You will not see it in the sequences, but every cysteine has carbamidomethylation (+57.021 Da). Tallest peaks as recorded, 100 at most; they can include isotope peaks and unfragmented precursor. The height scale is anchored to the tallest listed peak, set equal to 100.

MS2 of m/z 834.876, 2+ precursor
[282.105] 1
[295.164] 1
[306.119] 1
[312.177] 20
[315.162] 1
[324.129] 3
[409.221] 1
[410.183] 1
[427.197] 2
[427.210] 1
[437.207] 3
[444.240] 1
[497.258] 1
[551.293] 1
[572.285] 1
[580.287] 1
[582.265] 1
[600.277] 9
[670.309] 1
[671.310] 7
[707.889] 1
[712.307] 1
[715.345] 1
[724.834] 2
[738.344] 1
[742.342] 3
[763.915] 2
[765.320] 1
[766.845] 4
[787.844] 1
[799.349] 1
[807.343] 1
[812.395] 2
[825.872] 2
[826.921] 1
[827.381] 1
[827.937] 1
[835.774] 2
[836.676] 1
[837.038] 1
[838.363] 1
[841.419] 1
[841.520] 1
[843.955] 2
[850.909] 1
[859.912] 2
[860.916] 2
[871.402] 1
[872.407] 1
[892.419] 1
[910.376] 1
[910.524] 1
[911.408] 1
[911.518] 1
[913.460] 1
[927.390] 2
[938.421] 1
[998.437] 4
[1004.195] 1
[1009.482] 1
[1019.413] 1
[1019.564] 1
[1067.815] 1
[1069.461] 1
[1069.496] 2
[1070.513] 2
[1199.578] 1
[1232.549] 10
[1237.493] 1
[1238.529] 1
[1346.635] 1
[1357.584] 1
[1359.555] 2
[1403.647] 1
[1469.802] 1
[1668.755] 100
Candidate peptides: {"HGELYAAEQGWDHR": 0.99}
Matched intensity: 76%; Bonds covered: 9 of 13; Taxon: Caulobacter vibrioides
Fragment matches: 306.12 -> b3-H2O; 312.18 -> y2; 324.13 -> b3; 409.22 -> a4; 410.18 -> y3-NH3; 427.20 -> y3; 437.21 -> b4; 572.29 -> a5; 582.27 -> b5-H2O; 600.28 -> b5; 670.31 -> y5; 671.31 -> b6; 742.34 -> b7; 825.87 -> precursor-H2O^2+; 871.40 -> b8; 872.41 -> b8 isotope; 910.38 -> y7-NH3; 927.39 -> y7; 998.44 -> y8; 1069.50 -> y9; 1232.55 -> y10; 1357.58 -> b12; 1668.76 -> precursor

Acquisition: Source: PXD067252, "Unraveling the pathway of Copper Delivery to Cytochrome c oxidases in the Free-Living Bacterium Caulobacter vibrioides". The material is from Caulobacter vibrioides NA1000. Recorded for this sample: strain: NA1000; material: whole cells. Digested with trypsin. MS used: timsTOF Pro.